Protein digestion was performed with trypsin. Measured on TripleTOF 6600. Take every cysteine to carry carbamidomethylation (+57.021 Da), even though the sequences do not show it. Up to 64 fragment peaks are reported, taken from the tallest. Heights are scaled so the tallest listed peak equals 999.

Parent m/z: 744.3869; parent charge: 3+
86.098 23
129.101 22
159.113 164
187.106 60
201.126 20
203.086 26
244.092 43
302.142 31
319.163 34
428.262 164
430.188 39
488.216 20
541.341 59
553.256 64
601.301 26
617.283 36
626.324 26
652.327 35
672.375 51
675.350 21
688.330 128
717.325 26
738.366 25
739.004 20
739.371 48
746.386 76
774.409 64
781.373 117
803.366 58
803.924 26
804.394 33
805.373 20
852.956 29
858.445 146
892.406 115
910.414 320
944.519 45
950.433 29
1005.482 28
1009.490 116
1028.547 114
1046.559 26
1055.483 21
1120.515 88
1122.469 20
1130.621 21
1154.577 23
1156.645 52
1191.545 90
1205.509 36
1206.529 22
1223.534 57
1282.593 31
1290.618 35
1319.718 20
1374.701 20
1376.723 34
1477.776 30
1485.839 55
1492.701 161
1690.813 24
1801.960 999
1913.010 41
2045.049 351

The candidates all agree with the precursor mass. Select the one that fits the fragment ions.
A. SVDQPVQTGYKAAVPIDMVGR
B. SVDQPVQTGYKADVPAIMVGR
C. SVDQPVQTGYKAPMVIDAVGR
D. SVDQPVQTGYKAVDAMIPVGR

Chosen: D (SVDQPVQTGYKAVDAMIPVGR).

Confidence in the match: confident, 99%
Peak assignments: immonium L/I (86.098), a2 (159.113), b2 (187.106), int. DQ (244.092), y4 (428.262), b4 (430.188), y5 (541.341), b6 (626.324), y6 (672.375), y16++ (852.956), y8 (858.445), y10 (1028.547), y11 (1156.645), y12 (1319.718), y13 (1376.723), y14 (1477.776), b16 (1690.813), y17 (1801.960), y18-NH3 (1913.010), y19 (2045.049)